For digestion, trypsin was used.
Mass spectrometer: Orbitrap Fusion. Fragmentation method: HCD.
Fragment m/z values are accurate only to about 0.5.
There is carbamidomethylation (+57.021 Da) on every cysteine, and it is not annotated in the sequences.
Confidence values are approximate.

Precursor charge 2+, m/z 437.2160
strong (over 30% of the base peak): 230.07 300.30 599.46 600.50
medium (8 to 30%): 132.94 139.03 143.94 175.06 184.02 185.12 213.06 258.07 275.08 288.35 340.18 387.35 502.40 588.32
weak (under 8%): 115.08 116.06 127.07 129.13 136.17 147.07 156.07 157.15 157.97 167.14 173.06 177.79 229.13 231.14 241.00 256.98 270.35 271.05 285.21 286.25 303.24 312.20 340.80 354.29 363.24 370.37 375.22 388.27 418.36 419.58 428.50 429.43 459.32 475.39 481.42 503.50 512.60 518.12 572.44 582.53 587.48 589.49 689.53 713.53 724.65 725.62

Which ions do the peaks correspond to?
  599.46 y5
  600.50 y5+i
  300.30 y5^2
  387.35 y3
  132.94 a1
  258.07 b2-17
  502.40 y4
  175.06 y1
  275.08 b2
  288.35 y2
  388.27 y3+i
  370.37 y3-17
  157.15 y1-18
  503.50 y4+i
  713.53 y6
  354.29 b3-18

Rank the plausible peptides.
1. CNPDVLR, 99%

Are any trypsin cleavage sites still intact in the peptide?
Zero.